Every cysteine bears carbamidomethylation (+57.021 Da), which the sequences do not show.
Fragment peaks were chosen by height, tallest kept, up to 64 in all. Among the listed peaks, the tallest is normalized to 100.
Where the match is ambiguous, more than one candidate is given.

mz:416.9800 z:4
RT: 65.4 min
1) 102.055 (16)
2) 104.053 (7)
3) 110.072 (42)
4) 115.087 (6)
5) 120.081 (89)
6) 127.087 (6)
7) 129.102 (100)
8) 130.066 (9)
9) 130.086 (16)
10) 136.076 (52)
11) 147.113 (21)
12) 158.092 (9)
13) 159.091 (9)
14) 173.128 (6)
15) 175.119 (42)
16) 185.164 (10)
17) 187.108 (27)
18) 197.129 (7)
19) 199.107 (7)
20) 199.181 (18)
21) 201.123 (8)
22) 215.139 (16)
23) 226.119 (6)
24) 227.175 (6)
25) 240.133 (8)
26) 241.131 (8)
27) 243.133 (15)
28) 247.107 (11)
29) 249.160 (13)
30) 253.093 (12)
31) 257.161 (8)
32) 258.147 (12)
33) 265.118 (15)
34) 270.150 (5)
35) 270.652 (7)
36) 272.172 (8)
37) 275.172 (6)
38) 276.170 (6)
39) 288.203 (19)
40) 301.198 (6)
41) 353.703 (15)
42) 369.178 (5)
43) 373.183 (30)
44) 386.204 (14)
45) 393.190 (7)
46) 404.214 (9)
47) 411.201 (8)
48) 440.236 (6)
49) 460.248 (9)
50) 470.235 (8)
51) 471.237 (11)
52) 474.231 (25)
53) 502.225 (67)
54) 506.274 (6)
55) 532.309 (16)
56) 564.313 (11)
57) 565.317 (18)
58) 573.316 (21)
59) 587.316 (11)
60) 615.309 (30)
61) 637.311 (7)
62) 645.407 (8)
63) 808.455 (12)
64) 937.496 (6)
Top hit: TRDELIEYIKEQK
Posterior probability: 90%
PTMs: none | Formula: C73H121N19O25 | Intensity explained: 44% | Taxon: Homo sapiens | Stretches of unproven order: T1-D3, Y8-I9
Peak identities: immonium E (102.06); y1-H2O (129.10); y1-NH3 (130.09); immonium Y (136.08); y1 (147.11); b2-NH3 (241.13); y2-H2O (257.16); y2-NH3 (258.15); y2 (275.17); b3 (373.18); y3-H2O (386.20); y3 (404.21); y7-H2O++ (460.25); a4 (474.23); b4 (502.23); y4 (532.31); a5 (587.32); b5 (615.31); y6 (808.46); y7 (937.50)

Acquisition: Derived from Homo sapiens. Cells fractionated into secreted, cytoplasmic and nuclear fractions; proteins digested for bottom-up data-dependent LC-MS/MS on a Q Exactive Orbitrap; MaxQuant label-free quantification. Recorded for this sample: material: primary fibroblasts; treatment: untreated control; extract: cytoplasmic fraction; method: LC-MS/MS data-dependent, Q Exactive, label-free. Proteins were cut into peptides with trypsin. Peptide fragmentation: HCD.